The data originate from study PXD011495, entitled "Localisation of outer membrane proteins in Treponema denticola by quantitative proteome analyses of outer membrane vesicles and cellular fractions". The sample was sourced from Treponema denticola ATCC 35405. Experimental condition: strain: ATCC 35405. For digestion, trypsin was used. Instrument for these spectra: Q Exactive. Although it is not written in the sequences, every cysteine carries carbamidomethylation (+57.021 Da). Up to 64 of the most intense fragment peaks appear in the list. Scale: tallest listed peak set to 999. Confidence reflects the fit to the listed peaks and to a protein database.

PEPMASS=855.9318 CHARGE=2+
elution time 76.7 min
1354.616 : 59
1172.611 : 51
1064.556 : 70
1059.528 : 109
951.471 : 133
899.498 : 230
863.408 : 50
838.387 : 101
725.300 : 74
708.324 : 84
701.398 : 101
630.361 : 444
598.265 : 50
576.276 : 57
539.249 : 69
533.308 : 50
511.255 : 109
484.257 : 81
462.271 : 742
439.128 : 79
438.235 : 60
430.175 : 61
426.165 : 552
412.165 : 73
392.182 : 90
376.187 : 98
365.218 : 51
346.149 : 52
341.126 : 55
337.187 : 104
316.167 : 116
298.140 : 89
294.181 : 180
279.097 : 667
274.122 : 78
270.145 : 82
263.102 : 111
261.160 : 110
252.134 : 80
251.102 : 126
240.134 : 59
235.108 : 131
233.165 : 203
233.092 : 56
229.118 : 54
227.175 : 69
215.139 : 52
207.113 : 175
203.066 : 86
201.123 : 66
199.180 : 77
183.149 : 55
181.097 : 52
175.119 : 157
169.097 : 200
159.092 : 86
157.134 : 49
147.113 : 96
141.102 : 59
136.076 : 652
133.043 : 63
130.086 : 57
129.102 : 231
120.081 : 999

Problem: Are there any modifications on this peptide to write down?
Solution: No, none to report.

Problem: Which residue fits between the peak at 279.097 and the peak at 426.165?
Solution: The interval measures 147.068 and matches phenylalanine (F), residue mass 147.068.

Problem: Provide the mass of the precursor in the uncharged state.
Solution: The calculation (m/z − 1.00728) × 2 returns 1709.849 Da.

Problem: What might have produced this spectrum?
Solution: YDFIICPTAPAPAFK
Estimated probability: 0.99

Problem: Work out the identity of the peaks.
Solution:
y1: 147.113
y2: 294.181
y3: 365.218
y4: 462.271
y5: 533.308
y6: 630.361
y7: 701.398
y9: 899.498
y10: 1059.528
y11: 1172.611
b2: 279.097
b3: 426.165
b4: 539.249
y1-H2O: 129.102
y1-NH3: 130.086
a2: 251.102
a4: 511.255
internal AP-CO: 141.102
internal AP: 169.097
internal II-CO: 199.180
internal II: 227.175
internal FI-CO: 233.165
internal DF-CO: 235.108
internal APA: 240.134
internal PTA-H2O: 252.134
internal FI: 261.160
internal DF: 263.102
internal PTA: 270.145
internal IC: 274.122
internal PAF: 316.167
internal APAP: 337.187
internal DFI: 376.187
internal CPTA: 430.175
internal PTAPA: 438.235
internal IICP: 484.257
immonium F: 120.081
immonium C(cam): 133.043
immonium Y: 136.076